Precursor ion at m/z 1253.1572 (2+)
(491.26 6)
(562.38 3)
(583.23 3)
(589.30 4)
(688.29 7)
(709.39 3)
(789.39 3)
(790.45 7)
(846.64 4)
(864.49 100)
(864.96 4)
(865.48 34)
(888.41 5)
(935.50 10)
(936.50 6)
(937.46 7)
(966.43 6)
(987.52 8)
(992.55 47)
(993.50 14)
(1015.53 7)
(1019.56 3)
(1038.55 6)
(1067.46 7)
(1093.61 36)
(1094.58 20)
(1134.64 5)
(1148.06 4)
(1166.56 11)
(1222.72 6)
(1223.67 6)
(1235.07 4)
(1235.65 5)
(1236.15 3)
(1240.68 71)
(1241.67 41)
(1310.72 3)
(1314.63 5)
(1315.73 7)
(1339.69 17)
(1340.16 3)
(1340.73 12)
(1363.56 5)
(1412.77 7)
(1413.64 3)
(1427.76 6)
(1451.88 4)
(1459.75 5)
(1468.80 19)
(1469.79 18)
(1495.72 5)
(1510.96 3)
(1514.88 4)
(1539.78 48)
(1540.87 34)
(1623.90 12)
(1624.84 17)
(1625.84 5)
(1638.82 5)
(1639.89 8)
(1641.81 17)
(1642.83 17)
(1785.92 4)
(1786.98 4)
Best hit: FLSQPFFVAEVFTGAPGTYVSLK (99%)
Modified residues: none | Matched intensity: 75% | Backbone bonds with an ion: 11 of 22 | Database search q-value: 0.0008 | Neutral mass: 2504.300 Da | Residues the ladder does not order: F1-Q4, P5-F6, P16-K23
Fragment annotation:
864.49  y8+
935.50  y9+
992.55  y10+
1093.61  y11+
1240.68  y12+
1339.69  y13+
1468.80  y14+
1539.78  y15+
1638.82  y16+
1785.92  y17+
1015.53  y19++
966.43  b8+
1166.56  b10+
1412.77  b12+
1641.81  b15+
1222.72  y12-H2O+
1019.56  b9-H2O+
1495.72  b13-H2O+
1623.90  b15-H2O+
1624.84  b15-NH3+
936.50  y9+ M+1
993.50  y10+ M+1
1094.58  y11+ M+1
1241.67  y12+ M+1
1413.64  b12+ M+1
1469.79  y14+ M+1
1540.87  y15+ M+1
1625.84  b15-NH3+ M+1
1642.83  b15+ M+1
1786.98  y17+ M+1

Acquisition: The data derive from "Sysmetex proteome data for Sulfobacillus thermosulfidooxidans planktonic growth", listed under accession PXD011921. Part of a biomining project studying planktonic and biofilm cells of acidophilic bacteria during bioleaching of chalcopyrite, with single and mixed species cultures and different inoculation orders. This dataset covers the proteome of planktonic Sulfobacillus thermosulfidooxidans cells. The sample: organism: Sulfobacillus thermosulfidooxidans; strain: DSM 9293; genome: GCF_900176145.1; material: planktonic cells. Protease: trypsin. Acquired on LTQ Orbitrap Elite. MS2 resolution: low (0.5 m/z tolerance).